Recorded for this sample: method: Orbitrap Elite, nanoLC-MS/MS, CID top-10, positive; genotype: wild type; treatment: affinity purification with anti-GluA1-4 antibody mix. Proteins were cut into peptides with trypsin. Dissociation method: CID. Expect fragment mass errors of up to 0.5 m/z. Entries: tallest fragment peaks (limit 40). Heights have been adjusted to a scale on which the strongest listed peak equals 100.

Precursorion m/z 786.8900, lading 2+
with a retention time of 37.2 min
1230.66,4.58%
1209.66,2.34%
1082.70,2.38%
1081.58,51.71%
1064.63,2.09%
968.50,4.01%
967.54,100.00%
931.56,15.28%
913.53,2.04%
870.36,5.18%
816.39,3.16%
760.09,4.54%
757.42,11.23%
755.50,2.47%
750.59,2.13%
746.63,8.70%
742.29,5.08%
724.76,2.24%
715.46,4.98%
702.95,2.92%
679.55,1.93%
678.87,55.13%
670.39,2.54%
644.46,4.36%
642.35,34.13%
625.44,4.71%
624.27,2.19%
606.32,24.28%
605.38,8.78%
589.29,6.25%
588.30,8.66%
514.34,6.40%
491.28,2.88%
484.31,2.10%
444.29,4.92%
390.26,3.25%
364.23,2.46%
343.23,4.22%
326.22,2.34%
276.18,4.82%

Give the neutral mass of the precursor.
The calculation (m/z − 1.00728) × 2 returns 1571.765 Da.

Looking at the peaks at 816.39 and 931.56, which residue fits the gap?
Taking the difference yields 115.17, in agreement with aspartate (D), residue mass 115.03.

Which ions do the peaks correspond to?
343.23: y(3)
514.34: y(5)
642.35: y(6)
757.42: y(7)
870.36: y(8)
967.54: y(9)
484.31: y(9)^2
1081.58: y(10)
1209.66: y(11)
605.38: y(11)^2
678.87: y(12)^2
364.23: b(3)
606.32: b(5)
816.39: b(7)
931.56: b(8)
1230.66: b(11)
326.22: y(3)-17
624.27: y(6)-18
625.44: y(6)-17
1064.63: y(10)-17
588.30: b(5)-18
913.53: b(8)-18
968.50: y(9) M+1
1082.70: y(10) M+1

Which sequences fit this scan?
TDFKNPIDQGNPAR
Match confidence: 0.99

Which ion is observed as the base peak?
m/z 967.54 represents y(9), namely the last 9 residues (PIDQGNPAR), charge 1+.